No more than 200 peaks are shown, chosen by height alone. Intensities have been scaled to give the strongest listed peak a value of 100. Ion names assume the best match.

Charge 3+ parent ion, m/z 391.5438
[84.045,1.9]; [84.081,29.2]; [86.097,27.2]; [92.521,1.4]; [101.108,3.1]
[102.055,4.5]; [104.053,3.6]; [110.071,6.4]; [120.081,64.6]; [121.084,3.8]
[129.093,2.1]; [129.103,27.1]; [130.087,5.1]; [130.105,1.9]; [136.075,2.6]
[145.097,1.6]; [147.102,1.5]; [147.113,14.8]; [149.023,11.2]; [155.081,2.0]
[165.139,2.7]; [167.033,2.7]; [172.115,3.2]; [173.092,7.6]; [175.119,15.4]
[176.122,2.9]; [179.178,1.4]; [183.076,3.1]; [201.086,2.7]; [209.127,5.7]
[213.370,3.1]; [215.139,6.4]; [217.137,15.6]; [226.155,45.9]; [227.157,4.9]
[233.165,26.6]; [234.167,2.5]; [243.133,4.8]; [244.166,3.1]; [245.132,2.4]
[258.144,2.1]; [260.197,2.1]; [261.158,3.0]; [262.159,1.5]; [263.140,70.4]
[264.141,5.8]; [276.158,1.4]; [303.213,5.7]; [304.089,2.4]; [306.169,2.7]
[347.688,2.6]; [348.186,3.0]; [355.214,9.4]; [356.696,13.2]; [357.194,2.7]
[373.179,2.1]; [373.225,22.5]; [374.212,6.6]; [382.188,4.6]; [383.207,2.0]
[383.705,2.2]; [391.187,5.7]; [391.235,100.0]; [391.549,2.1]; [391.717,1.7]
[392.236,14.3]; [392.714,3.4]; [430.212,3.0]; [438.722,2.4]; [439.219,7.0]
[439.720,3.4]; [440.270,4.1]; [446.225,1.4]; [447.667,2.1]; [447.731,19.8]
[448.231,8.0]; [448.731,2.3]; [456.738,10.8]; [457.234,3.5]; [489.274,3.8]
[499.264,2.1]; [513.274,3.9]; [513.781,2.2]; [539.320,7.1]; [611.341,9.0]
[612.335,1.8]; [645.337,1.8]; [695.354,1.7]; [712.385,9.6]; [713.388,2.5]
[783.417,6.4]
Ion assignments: imm(E-H2O) = 84.045 | imm(K-NH3) = 84.081 | imm(L/I) = 86.097 | imm(K) = 101.108 | imm(E) = 102.055 | imm(H) = 110.071 | imm(F) = 120.081 | imm(F) isotope = 121.084 | y1 = 175.119 | y1 isotope = 176.122 | a2 = 233.165 | a2 isotope = 234.167 | b2 = 261.158 | y2 = 303.213 | y5++ = 306.169 | y6-H2O++ = 347.688 | y6-NH3++ = 348.186 | y6++ = 356.696 | y6++ isotope = 357.194 | y7-H2O++ = 383.207 | y7-NH3++ = 383.705 | y3 = 440.270 | y8-H2O++ = 447.731 | y8-H2O++ isotope = 448.231 | y8-H2O++ 2nd isotope = 448.731 | y8++ = 456.738 | y9++ = 513.274 | y5 = 611.341 | y6-NH3 = 695.354 | y6 = 712.385 | y6 isotope = 713.388 | y7 = 783.417
Rank 1: FLEATGNHKR
Chance of being right: 99%
Modifications: none | Error: -0.2 ppm | Explained intensity: 38% | Bonds covered: 8 of 9 | Order not shown by the fragments: G6-N7

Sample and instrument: Source species: Maribacter sp. MAR_2009_72. Recorded for this sample: strain: MAR_2009_72 (DSM 29384); material: cells; medium: HaHa_100V with 0.3 g/L casamino acids; treatment: galactose; dose: 2 g/L; time: harvest at OD600 0.25. Proteins were cut into peptides with trypsin. Recorded with HCD fragmentation (instrument: Q Exactive HF).